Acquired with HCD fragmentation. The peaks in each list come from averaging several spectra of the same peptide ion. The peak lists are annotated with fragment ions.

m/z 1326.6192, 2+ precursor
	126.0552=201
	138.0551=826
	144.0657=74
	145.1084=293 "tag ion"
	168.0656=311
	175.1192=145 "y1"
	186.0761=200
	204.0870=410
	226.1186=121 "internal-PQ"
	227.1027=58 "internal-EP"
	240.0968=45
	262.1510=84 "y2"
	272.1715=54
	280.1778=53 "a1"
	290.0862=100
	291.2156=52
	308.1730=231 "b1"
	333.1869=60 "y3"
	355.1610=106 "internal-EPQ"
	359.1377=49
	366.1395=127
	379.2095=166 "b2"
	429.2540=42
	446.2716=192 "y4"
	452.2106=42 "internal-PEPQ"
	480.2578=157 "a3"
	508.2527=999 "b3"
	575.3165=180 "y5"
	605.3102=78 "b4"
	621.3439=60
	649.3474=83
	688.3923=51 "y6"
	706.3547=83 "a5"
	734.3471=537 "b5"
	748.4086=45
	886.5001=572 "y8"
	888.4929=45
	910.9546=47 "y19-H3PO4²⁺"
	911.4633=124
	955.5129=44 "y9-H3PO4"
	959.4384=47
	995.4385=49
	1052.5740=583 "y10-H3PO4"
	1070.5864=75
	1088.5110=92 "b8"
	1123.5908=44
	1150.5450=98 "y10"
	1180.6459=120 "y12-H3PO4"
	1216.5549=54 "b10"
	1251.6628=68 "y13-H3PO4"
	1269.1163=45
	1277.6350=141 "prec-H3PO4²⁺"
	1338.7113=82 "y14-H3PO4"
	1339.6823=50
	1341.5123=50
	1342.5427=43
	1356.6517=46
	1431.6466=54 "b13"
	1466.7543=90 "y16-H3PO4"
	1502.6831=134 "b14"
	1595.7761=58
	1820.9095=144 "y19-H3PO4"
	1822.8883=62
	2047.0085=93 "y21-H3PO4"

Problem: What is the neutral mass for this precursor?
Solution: The m/z less the proton mass (1.00728), all multiplied by 2, is 2651.224 Da.

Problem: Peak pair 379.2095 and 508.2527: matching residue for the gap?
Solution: Observed 129.0432, residue mass 129.0426, matched to glutamate (E).

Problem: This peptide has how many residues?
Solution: Its length is 24 residues.

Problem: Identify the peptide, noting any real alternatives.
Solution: {"[iTRAQ4plex]-YAEPEPQEGASAGAPS[Phospho]PTLELASR": "98%"}